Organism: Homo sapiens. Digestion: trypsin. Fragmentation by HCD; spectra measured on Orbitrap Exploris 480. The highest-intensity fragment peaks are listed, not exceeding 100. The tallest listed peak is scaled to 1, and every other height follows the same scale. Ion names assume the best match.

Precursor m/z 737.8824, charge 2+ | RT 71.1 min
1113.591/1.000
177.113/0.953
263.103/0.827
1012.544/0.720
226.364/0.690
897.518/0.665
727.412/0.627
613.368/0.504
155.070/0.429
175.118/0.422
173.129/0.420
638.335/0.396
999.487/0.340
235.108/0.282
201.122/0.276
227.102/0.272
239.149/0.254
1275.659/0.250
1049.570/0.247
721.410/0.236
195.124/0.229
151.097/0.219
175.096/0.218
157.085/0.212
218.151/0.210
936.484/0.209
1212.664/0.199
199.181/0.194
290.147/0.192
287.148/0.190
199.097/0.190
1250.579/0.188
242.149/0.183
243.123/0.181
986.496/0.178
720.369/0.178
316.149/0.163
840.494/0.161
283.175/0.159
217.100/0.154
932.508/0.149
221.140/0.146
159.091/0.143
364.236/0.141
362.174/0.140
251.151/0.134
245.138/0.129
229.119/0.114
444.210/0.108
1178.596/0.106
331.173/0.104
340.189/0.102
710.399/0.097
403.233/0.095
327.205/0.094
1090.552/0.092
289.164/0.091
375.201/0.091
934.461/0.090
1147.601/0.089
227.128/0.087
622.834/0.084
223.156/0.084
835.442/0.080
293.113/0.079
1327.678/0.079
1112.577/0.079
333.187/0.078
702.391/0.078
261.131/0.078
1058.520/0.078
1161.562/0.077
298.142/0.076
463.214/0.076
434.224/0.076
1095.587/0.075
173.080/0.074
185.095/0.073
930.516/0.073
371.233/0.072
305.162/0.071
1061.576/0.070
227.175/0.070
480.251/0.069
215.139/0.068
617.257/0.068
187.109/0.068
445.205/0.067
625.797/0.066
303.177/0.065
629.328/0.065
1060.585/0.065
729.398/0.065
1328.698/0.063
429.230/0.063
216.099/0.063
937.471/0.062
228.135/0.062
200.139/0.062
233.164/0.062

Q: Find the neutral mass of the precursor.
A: The expression (m/z − 1.00728) × 2 evaluates to 1473.750 Da.

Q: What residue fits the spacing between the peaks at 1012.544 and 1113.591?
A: The interval measures 101.047 and matches threonine (T), residue mass 101.048.

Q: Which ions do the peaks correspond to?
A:
y1 +R 175.118
y2 +D 290.147
y3 +I 403.233
y5 +PL 613.368
y6 +N 727.412
y7 +I 840.494
y8 +G 897.518
y9 +D 1012.544
y10 +T 1113.591
y11 +V 1212.664
y12 +D 1327.678
b2 +FD 263.103
b3 +V 362.174
b4 +T 463.214
y10-H2O 1095.587
b4-H2O 445.205
b6-H2O 617.257
a2 235.108
DVT-H2O internal 298.142
DVT internal 316.149

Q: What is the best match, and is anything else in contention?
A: FDVTDGINPLIDR - 0.99

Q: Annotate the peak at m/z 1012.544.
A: m/z: 1012.544 | Ion: y9 | Description: the last 9 residues (DGINPLIDR), charge 1+